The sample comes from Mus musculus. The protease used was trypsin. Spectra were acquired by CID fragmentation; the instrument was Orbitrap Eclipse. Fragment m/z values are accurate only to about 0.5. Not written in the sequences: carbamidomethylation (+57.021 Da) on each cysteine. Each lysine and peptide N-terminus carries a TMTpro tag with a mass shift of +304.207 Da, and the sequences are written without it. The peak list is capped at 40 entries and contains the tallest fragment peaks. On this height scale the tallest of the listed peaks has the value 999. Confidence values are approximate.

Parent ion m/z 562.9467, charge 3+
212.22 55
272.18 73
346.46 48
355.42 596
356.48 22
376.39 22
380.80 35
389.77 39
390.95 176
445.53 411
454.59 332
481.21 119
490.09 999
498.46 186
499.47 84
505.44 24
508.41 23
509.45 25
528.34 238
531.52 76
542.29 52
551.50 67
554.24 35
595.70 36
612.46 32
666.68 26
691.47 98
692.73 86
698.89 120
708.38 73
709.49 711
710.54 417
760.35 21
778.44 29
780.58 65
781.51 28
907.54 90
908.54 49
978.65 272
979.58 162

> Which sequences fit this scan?
AEGESEAPNPEPR
Probability: 99%
Competing matches: n/a

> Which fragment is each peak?
272.18 is y2 +PR, 498.46 is y4 +PE, 612.46 is y5 +N, 709.49 is y6 +P, 355.42 is y6^2, 780.58 is y7 +A, 390.95 is y7^2, 376.39 is b1 +A, 505.44 is b2 +E, 691.47 is b4 +GE, 778.44 is b5 +S, 907.54 is b6 +E, 454.59 is b6^2, 978.65 is b7 +A, 490.09 is b7^2, 708.38 is b11^2, 445.53 is b6-H2O^2, 481.21 is y4-NH3 or b7-H2O^2, 499.47 is y4 M+1, 710.54 is y6 M+1, 781.51 is y7 M+1, 908.54 is b6 M+1, 979.58 is b7 M+1